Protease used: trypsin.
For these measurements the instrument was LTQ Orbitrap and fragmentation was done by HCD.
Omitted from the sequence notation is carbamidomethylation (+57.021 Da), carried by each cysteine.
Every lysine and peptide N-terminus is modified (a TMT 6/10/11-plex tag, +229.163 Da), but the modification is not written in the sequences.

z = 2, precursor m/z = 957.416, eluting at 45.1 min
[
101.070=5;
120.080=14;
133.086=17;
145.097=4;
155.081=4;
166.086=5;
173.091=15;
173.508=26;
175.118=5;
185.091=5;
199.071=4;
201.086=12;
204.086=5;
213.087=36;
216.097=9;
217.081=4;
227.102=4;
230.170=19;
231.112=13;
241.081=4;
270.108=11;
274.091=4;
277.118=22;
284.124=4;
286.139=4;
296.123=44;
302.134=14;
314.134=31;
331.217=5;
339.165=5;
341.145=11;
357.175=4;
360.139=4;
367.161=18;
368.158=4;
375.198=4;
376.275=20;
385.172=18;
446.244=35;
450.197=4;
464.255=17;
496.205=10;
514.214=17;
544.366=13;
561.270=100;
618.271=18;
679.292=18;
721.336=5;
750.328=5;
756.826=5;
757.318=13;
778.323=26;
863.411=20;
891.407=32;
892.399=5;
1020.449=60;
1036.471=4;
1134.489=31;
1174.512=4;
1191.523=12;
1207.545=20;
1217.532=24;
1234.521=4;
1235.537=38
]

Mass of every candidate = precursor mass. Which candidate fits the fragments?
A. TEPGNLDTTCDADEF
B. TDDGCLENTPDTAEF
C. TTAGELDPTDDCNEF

The answer is B. b and y ions matched to peaks: 2 for A, 10 for B and 2 for C.

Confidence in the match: firm, 99%
Assignments: 120.080 (Imm-F) | 145.097 (internal-TA-CO) | 155.081 (internal-TA-H2O) | 166.086 (y1) | 173.091 (internal-TA) | 185.091 (internal-PD-CO) | 199.071 (internal-DT-H2O) | 201.086 (internal-AE) | 213.087 (internal-PD) | 216.097 (internal-NT) | 217.081 (internal-DT) | 230.170 (whole tag) | 277.118 (y2-H2O) | 284.124 (internal-TAE-H2O) | 296.123 (internal-TPD-H2O) | 302.134 (internal-TAE) | 314.134 (internal-TPD) | 331.217 (b1) | 339.165 (internal-LEN-H2O) | 357.175 (internal-LEN) | 385.172 (internal-PDTA) | 446.244 (b2) | 514.214 (internal-PDTAE) | 561.270 (b3) | 679.292 (y6) | 750.328 (a5) | 778.323 (b5) | 863.411 (a6) | 891.407 (b6) | 1020.449 (b7) | 1134.489 (b8) | 1207.545 (a9) | 1217.532 (b9-H2O) | 1235.537 (b9)